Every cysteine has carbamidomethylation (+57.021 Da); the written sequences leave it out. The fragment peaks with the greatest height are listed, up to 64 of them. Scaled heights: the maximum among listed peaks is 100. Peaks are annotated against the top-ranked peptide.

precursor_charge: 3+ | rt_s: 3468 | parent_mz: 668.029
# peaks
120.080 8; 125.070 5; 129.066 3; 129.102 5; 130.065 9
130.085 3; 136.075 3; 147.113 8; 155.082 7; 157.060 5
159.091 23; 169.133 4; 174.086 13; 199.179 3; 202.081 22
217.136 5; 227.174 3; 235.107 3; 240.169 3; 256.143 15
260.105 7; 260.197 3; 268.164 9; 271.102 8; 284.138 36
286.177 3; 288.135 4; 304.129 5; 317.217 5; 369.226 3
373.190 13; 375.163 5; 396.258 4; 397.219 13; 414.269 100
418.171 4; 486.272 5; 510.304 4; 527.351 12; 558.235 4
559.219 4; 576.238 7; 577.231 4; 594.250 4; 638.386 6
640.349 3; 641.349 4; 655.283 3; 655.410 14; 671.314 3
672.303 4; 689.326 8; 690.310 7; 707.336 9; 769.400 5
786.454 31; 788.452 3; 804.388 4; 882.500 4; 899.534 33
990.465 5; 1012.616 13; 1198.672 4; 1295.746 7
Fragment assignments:
mz,ion
147.113,y1 +K
260.197,y2 +L
317.217,y3 +G
414.269,y4 +P
527.351,y5 +I
655.410,y6 +Q
786.454,y7 +M
899.534,y8 +L
1012.616,y9 +I
1295.746,y11 +PW
202.081,b2 +NS
594.250,b6
707.336,b7 +L
804.388,b8 +P
990.465,b9 +W
129.102,y1-H2O
130.085,y1-NH3
396.258,y4-H2O
638.386,y6-NH3
882.500,y8-NH3
271.102,b3-H2O
418.171,b4-H2O
576.238,b6-H2O
689.326,b7-H2O
690.310,b7-NH3
174.086,a2
155.082,internal PG
199.179,internal IL-CO
227.174,internal IL
235.107,internal SF
256.143,internal PW-CO
260.105,internal MQ
268.164,internal IPG
284.138,internal PW
373.190,internal LMQ
397.219,internal LPW
486.272,internal ILMQ
510.304,internal LPWI
641.349,internal PWILM
769.400,internal PWILMQ
120.080,immonium F
159.091,immonium W
ID: NSSFSALPWILMQIPGLK
Assignment confidence: 0.99
Mods: none | Intensity explained: 85% | Backbone bonds with an ion: 13 of 17 | Neutral mass: 2001.065 Da

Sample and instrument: The peptides result from digestion with trypsin. The measurements used Orbitrap Exploris 480 as the mass spectrometer and HCD for fragmentation.